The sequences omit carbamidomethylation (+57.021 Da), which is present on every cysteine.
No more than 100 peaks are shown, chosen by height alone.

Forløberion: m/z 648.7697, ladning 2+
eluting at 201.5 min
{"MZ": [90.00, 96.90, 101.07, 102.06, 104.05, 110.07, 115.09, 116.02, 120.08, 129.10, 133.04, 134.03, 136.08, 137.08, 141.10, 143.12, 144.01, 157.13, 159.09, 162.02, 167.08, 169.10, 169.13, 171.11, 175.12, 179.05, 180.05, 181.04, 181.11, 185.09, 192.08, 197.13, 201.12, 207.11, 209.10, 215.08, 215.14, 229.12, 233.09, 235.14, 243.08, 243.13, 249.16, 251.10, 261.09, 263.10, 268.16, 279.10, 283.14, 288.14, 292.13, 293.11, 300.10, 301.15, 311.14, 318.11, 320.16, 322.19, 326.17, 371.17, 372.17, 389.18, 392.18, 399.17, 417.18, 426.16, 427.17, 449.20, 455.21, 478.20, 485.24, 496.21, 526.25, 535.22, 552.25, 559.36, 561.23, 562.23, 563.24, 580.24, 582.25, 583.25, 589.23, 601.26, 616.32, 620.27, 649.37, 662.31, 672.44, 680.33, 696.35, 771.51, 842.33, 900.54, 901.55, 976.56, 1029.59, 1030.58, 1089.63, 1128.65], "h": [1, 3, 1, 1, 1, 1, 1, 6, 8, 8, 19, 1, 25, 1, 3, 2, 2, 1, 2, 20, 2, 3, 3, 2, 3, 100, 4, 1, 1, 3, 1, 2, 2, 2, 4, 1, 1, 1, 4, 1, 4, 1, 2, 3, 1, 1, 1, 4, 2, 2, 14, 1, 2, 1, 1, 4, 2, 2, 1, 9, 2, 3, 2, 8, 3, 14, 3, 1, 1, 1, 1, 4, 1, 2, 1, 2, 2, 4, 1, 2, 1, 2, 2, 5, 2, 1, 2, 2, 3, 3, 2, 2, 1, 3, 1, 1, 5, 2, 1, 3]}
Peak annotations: y1 +C at 179.05, y2 +I at 292.13, b2 +EM at 261.09, b3 +G at 318.11, b4 +V at 417.18, b5 +Y at 580.24, b7 +FD at 842.33, b2-H2O at 243.08, b3-H2O at 300.10, b4-H2O at 399.17, b5-H2O at 562.23, a1 at 102.06, a2 at 233.09, a4 at 389.18, internal DY-CO at 251.10, internal FD at 263.10, internal DY at 279.10, internal YF-CO at 283.14, internal MGV at 288.14, internal YF at 311.14, internal GVY at 320.16, internal DYI at 392.18, internal YFD at 426.16, internal YFDY at 589.23, imm M at 104.05, imm F at 120.08, imm C(cam) at 133.04, imm Y at 136.08, imm Y iso1 at 137.08, y1 iso1 at 180.05, internal YFD iso1 at 427.17
Ranking:
* EMGVYFDYIC (99%)
Modified residues: only the fixed ones; Chemical formula: C59H81N11O18S2; Matched intensity: 62%; Cleavages seen: 7 of 9; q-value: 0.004; Source protein: Allophycocyanin beta subunit apoprotein (Osc7112_3248, K9VI63); Observed mass: 1295.525 Da; Specificity: one end was not made by the enzyme

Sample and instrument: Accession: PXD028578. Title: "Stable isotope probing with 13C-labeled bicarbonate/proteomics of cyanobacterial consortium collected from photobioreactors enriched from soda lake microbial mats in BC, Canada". The sample is from Phormidium sp. OSCR. Proteins were digested with trypsin. Spectra were recorded on Q Exactive using HCD fragmentation.